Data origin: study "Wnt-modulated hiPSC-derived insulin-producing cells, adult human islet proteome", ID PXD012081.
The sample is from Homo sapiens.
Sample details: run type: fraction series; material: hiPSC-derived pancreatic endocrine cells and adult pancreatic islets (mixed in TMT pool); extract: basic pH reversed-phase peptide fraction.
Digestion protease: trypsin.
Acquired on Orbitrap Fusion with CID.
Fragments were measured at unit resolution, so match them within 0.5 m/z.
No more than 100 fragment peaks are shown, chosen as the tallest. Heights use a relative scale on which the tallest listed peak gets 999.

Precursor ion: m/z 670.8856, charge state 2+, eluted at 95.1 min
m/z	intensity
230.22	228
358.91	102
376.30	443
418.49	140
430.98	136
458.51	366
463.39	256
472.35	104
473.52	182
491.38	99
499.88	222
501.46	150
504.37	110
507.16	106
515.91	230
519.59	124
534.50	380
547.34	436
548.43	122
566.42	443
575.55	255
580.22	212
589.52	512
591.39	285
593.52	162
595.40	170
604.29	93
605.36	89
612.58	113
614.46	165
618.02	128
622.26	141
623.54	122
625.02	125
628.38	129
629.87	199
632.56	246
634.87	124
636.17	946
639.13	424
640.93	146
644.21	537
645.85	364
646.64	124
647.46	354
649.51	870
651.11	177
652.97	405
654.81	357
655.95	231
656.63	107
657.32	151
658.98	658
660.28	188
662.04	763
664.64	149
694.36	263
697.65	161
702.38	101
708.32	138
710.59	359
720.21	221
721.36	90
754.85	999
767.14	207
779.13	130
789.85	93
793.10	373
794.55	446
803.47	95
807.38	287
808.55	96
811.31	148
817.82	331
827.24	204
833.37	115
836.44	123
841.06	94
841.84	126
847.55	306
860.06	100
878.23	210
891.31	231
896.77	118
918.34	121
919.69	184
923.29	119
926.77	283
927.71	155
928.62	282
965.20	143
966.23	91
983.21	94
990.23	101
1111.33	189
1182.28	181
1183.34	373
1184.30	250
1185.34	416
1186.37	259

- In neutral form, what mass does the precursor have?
  Neutral mass: 1339.757 Da; formula: (m/z − 1.00728) × 2.

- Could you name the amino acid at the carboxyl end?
  Lysine [K].

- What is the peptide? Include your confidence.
  1. [+229.1629]-GMEFLASK[+229.1629]: 99%

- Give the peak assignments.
  y1 = 376.30, y2 = 463.39, y3 = 534.50, y4 = 647.46, y5 = 794.55, b3 = 547.34, b4 = 694.36, b5 = 807.38, p-H2O^2 = 662.04, b3 iso1 = 548.43, b5 iso1 = 808.55

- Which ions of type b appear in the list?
  b3, b4 and b5.